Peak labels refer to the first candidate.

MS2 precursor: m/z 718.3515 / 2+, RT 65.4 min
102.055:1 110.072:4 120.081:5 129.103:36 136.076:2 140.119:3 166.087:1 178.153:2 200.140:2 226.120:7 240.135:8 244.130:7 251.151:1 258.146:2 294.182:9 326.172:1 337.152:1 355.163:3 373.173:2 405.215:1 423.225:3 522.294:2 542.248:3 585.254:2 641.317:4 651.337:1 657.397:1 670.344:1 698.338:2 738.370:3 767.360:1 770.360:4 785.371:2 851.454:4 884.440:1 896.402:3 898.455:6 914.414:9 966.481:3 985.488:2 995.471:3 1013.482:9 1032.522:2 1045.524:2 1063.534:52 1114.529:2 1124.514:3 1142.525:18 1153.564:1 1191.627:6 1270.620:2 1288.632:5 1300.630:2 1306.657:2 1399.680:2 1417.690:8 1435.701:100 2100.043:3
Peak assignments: y1+ +F at 166.087 | y2+ +K at 294.182 | y3+ +E at 423.225 | y4+ +V at 522.294 | y5+ +E at 651.337 | y6+ +S at 738.370 | y7+ +L at 851.454 | y8+ +D at 966.481 | y9+ +P at 1063.534 | y10+ +K at 1191.627 | y11+ +D at 1306.657 | b3+ +[+42.0106]-SDK at 373.173 | b5+ +PD at 585.254 | b6+ +L at 698.338 | b7+ +S at 785.371 | b8+ +E at 914.414 | b9+ +V at 1013.482 | b10+ +E at 1142.525 | b11+ +K at 1270.620 | y3-H2O+ at 405.215 | y9-H2O+ at 1045.524 | b3-H2O+ at 355.163 | b7-H2O+ at 767.360 | b8-H2O+ at 896.402 | b9-H2O+ at 995.471 | b10-H2O+ at 1124.514 | a1+ at 102.055 | a6+ at 670.344 | a9+ at 985.488 | a10+ at 1114.529 | p+ at 1435.701 | EK-H2O internal at 240.135 | DK internal at 244.130 | EK internal at 258.146 | PDL internal at 326.172 | PDLSE internal at 542.248 | PDLSEV internal at 641.317 | imm F at 120.081
Possible sequences:
  [+42.0106]-SDKPDLSEVEKF (confidence 99%)
Theoretical neutral mass: 1434.6878 Da; Matched intensity: 76%; Cleavages seen: 11 of 11; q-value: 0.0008; From protein: Thymosin beta-15A (TMSB15A, P0CG34); Location: 2-13; Measured neutral mass: 1434.688 Da; Order taken from the database: none

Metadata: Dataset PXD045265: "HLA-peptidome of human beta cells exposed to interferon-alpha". Source species: Homo sapiens. Sample details: strain: ECN90 beta-cell line; material: pancreatic beta cells; treatment: interferon-alpha; fraction: even HPLC fractions pool. Peptides analyzed as is, no protease digest. The instrument used was Q Exactive HF.